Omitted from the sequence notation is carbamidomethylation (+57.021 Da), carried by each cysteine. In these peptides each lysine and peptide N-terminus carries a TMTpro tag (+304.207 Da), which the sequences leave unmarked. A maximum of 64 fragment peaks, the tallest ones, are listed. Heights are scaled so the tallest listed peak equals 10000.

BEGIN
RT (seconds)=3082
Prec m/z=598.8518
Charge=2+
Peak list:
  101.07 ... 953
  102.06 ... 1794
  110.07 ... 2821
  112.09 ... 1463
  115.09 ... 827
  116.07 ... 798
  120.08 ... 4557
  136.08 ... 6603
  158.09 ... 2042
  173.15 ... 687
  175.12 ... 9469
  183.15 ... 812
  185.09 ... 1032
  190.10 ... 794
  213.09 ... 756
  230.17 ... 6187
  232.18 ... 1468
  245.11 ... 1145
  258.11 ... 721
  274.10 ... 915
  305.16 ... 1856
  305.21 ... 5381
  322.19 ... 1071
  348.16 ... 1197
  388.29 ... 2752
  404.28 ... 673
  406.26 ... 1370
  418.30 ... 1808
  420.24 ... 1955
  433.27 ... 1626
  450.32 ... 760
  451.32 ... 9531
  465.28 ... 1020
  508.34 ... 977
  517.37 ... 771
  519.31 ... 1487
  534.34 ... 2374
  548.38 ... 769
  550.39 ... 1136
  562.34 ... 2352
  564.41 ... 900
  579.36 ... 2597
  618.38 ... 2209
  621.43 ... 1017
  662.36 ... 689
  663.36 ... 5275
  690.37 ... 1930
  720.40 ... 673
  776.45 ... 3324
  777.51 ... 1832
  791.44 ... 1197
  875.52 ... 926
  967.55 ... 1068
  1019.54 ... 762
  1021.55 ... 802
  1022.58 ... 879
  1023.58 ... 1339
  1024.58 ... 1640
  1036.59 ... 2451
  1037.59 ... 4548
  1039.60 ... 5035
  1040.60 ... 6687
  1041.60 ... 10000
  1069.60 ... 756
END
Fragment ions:
175.12 → y1
305.21 → tag ion
663.36 → b4
120.08 → immonium F
776.45 → b5
534.34 → y4
158.09 → y1-NH3
305.16 → y2-NH3
102.06 → immonium E
112.09 → immonium R-NH3
406.26 → b1
791.44 → y7
322.19 → y2
875.52 → b6
1022.58 → b7
258.11 → int(AGE)
720.40 → y6
Match: TAGEIVFR, very high, 99%
Molecular formula: C48[13C]7H90N12[15N]2O15; Calculated monoisotopic mass: 1195.6886 Da; Precursor mass error: +0.4 ppm; Matched intensity: 31%; Backbone bonds with an ion: 6 of 7; Residues the ladder does not order: G3-E4

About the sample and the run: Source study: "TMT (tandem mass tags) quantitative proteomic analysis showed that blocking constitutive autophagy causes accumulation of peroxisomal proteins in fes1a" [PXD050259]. The material is from Arabidopsis thaliana. Nine-day-old seedlings were lysed in SDT buffer, digested with trypsin by FASP, and 100 µg peptides per sample were TMT-labelled. The pooled peptides were fractionated and analysed by LC-MS/MS on a Q Exactive HF. Sample details: material: seedlings; medium: MS solid medium. Peptides were generated by digestion with trypsin. Data were collected with HCD fragmentation on Q Exactive HF.